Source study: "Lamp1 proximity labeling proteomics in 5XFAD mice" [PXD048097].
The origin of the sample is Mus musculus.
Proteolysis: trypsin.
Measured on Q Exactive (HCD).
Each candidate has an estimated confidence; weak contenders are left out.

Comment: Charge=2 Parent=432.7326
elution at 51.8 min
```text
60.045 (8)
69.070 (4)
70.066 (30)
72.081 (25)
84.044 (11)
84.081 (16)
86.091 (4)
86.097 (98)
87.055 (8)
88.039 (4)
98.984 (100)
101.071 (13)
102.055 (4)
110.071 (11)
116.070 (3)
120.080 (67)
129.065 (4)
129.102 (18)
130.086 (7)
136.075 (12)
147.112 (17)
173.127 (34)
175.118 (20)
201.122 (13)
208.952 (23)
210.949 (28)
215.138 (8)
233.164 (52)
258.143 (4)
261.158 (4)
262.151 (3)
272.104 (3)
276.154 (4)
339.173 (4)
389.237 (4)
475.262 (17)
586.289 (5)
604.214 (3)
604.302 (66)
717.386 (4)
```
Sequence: FLDEGRK (possible) / FLNASANK (unlikely)
Measured neutral mass: 863.451 Da
Fragment matches under the best match:
y1	147.112
y5	604.302
y6	717.386
b2	261.158
y1-H2O	129.102
y1-NH3	130.086
y5-H2O	586.289
a2	233.164
imm(E-H2O)	84.044
imm(K-NH3)	84.081
imm(L/I)	86.097
imm(D)	88.039
imm(E)	102.055
imm(F)	120.080